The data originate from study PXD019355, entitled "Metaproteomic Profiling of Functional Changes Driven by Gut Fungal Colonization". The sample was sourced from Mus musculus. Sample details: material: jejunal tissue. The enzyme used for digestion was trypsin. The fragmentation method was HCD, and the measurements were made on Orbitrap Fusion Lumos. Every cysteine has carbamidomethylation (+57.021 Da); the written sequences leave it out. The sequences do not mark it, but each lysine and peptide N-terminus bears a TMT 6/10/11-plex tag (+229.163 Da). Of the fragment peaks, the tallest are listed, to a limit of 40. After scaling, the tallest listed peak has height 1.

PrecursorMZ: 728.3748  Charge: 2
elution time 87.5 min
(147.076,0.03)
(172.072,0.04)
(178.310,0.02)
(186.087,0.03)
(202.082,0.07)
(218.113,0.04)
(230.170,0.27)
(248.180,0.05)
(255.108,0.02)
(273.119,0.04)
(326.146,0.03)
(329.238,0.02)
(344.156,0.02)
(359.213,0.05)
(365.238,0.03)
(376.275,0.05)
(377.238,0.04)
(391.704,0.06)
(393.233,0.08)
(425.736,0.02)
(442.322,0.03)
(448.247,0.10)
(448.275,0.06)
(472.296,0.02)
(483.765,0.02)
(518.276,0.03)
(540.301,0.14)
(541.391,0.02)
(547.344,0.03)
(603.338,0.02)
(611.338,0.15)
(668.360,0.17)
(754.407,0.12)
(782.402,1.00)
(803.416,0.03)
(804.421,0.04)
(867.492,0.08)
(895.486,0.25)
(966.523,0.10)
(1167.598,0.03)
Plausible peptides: {"YFAGNLASGGAAGA": 0.99}
Chemical formula: C62[13C]4H99N16[15N]O20 | Calculated monoisotopic mass: 1454.7357 Da | Explained intensity: 77% | Backbone bonds with an ion: 10 of 13 | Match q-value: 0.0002 | Neutral mass: 1454.735 Da | Peptide ends: one end was not made by the enzyme | Order not fixed by the main ion series: S8-G10, G13-A14
Peak identities: 147.076: y2, 172.072: int. GN, 186.087: int. GGA, 202.082: int. SGG, 218.113: y3, 230.170: whole tag, 273.119: int. ASGG, 365.238: a1, 393.233: b1, 540.301: b2, 611.338: b3, 668.360: b4, 754.407: a5, 782.402: b5, 867.492: a6, 895.486: b6, 966.523: b7, 1167.598: b10